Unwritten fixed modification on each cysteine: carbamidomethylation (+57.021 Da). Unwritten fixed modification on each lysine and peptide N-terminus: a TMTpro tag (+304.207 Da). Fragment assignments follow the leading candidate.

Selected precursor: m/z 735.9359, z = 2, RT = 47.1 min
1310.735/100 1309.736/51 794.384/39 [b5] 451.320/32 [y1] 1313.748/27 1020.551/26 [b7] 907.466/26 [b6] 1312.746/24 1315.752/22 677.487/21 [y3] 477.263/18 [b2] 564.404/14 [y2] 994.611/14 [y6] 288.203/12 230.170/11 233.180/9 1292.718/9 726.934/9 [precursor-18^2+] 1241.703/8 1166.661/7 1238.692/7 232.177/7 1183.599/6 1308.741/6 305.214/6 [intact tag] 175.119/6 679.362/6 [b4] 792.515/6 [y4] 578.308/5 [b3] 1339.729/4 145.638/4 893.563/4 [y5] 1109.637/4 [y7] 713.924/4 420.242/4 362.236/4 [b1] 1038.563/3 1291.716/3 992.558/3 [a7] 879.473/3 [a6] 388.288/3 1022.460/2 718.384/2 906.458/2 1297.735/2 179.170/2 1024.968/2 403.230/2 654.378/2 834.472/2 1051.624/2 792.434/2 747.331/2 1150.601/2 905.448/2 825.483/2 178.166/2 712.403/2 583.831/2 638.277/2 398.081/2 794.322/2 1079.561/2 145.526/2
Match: GDTTDLLK (prob. 99%)
Modifications: only the fixed ones; Formula: C52[13C]14H113N11[15N]4O21; Calculated monoisotopic mass: 1469.8587 Da; Mass error: -1.0 ppm; Bond coverage: 7 of 7; Protein match: Centromere/kinetochore protein zw10 homolog (Zw10, O54692); Protein positions: 383-390; Species: Mus musculus; Neutral mass: 1469.857 Da

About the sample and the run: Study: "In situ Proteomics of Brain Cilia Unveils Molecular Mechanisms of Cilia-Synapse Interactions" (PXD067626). The sample derives from Mus musculus. Experimental condition: extract: streptavidin-enriched biotinylated proteins; fraction: fraction 4. Protease used: trypsin. MS2 fragmentation method: HCD.